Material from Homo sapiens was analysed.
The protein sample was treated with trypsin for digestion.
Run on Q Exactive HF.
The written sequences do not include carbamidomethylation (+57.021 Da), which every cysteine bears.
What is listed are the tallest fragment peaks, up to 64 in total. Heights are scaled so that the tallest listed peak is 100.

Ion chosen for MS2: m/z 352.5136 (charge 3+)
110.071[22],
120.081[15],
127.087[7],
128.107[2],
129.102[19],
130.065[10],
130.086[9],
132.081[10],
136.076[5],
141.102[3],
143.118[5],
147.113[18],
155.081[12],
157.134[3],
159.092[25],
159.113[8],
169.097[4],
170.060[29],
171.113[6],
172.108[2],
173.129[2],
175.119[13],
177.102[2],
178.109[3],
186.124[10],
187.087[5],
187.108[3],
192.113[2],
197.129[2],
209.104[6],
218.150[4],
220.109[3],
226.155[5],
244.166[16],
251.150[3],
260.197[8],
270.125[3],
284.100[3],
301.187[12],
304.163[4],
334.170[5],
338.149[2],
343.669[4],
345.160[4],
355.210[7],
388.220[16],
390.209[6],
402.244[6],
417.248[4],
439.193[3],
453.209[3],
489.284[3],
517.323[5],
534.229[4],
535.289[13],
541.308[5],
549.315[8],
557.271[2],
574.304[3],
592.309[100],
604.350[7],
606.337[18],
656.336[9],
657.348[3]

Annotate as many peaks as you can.
y1 +K: 147.11
y2 +A: 218.15
y3 +H: 355.21
y3^2+: 178.11
y5 +SV: 541.31
y6 +D: 656.34
y1-18: 129.10
y1-17: 130.09
b2-17: 284.10
H immonium: 110.07
W immonium: 159.09

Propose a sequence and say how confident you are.
WNVDSVHAK
Reliability: almost certain, 99%